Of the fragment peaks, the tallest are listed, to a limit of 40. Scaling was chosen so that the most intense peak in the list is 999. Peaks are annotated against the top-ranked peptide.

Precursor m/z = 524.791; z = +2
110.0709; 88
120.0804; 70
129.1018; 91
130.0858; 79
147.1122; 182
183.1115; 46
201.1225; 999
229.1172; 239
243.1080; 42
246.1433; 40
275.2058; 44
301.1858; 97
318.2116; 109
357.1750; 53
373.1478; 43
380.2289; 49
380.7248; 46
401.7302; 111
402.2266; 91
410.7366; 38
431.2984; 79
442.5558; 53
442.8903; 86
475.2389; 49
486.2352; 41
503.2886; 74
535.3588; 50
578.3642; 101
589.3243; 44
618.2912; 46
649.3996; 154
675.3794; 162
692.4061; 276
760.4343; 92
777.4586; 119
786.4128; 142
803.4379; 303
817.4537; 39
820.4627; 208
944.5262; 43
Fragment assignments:
201.1225	a(2)
803.4379	y(6)-NH3
692.4061	y(5)
229.1172	b(2)
820.4627	y(6)
147.1122	y(1)
675.3794	y(5)-NH3
318.2116	y(2)
578.3642	y(4)
301.1858	y(2)-NH3
402.2266	y(6)-NH3^2+
129.1018	y(1)-H2O
431.2984	y(3)
130.0858	y(1)-NH3
120.0804	imm(F)
357.1750	b(3)
618.2912	b(5)
243.1080	int. QN
410.7366	y(6)^2+
Candidates: {"DLQNFLK(+43.01)K": 0.90}
Modifications: carbamylation on K7
Elemental formula: C47H77N13O14
Theoretical neutral mass: 1047.5713 Da
Matched intensity: 69%
Bonds covered: 6 of 7
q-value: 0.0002
Protein match: Protein S100-A9 (S100A9, P06702)
Protein positions: 44-51
Organism: Homo sapiens
Measured neutral mass: 1047.567 Da
Order not shown by the fragments: D1-L2

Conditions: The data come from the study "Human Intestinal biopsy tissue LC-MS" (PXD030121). The sample originates from Homo sapiens. Enzymatic digestion was performed using trypsin. The instrument in this experiment was Orbitrap Exploris 480; ions were fragmented by HCD.